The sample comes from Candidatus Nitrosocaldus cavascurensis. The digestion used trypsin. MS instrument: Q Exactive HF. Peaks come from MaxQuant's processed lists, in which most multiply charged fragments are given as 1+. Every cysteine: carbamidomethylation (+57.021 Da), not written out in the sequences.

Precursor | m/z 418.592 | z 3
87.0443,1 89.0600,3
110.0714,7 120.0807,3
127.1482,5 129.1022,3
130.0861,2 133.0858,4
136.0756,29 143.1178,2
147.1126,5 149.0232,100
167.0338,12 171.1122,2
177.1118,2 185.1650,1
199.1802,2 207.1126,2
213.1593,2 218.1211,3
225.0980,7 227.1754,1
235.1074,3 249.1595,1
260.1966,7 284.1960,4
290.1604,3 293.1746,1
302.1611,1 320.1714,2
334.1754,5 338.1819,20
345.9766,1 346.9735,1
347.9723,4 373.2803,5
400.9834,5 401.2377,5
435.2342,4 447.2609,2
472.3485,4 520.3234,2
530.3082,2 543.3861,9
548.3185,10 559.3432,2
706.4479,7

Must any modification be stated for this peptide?
No, there is none to report.

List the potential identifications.
HSIPLYAVIIK
Probability correct: 99%

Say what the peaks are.
- imm(H), 110.0714
- y1-H2O, 129.1022
- y1-NH3, 130.0861
- imm(Y), 136.0756
- y1, 147.1126
- b4++, 218.1211
- b2, 225.0980
- y2, 260.1966
- internal-AVI, 284.1960
- b3-H2O, 320.1714
- internal-YAV, 334.1754
- b3, 338.1819
- y3, 373.2803
- b4, 435.2342
- internal-LYAV, 447.2609
- y4, 472.3485
- a5, 520.3234
- b5-H2O, 530.3082
- y5, 543.3861
- b5, 548.3185
- y6, 706.4479

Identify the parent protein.
DUF1512 domain-containing protein (NCAV_1076, A0A2K5ARH6), residues 336 to 346.